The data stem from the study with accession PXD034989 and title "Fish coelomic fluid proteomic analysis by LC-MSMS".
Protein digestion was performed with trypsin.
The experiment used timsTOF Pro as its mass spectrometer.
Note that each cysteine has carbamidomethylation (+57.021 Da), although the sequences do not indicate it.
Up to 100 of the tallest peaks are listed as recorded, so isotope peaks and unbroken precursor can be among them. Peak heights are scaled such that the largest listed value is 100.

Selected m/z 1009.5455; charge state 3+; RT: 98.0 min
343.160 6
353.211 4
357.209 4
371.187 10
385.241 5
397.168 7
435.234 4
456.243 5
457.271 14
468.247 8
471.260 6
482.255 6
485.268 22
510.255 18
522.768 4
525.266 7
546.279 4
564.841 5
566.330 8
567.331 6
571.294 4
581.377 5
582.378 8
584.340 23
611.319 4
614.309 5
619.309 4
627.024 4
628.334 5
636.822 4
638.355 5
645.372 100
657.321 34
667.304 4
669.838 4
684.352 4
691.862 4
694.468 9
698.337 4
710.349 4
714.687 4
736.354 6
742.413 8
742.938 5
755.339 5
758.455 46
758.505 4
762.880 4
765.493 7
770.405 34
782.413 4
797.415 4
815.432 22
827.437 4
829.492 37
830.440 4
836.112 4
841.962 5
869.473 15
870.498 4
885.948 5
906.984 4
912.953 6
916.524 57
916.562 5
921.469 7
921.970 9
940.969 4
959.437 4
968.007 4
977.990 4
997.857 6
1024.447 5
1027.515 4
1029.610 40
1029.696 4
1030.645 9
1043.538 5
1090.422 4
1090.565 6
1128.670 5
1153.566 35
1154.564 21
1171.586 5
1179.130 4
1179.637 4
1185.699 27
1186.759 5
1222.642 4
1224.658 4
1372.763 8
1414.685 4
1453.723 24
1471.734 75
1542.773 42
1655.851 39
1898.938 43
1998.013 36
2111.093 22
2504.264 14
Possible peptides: {"SIGNIVSGSDLQTQAAIDAGVLSALPLLM[Oxidation]R": "confident, 99%"}
Elemental formula: C130H224N36O44S | Backbone bonds with an ion: 16 of 29 | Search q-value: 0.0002
Labelled peaks: 435.234 [y3+], 645.372 [y5+], 758.455 [y6+], 829.492 [y7+], 916.524 [y8+], 1029.610 [y9+], 1128.670 [y10+], 564.841 [y10++], 1185.699 [y11+], 485.268 [b5+], 584.340 [b6+], 815.432 [b9+], 1043.538 [b11+], 1171.586 [b12+], 1471.734 [b15+], 1542.773 [b16+], 1655.851 [b17+], 1898.938 [b20+], 1998.013 [b21+], 2111.093 [b22+], 581.377 [y5-CH4SO+], 765.493 [y7-CH4SO+], 869.473 [y17-NH3++], 468.247 [b5-NH3+], 566.330 [b6-H2O+], 797.415 [b9-H2O+], 1153.566 [b12-H2O+], 1453.723 [b15-H2O+], 343.160 [internal DAGV], 357.209 [internal IVSG], 385.241 [internal LSAL], 471.260 [internal PLLM[Oxidation]], 567.331 [b6-H2O+ M+1], 1154.564 [b12-H2O+ M+1]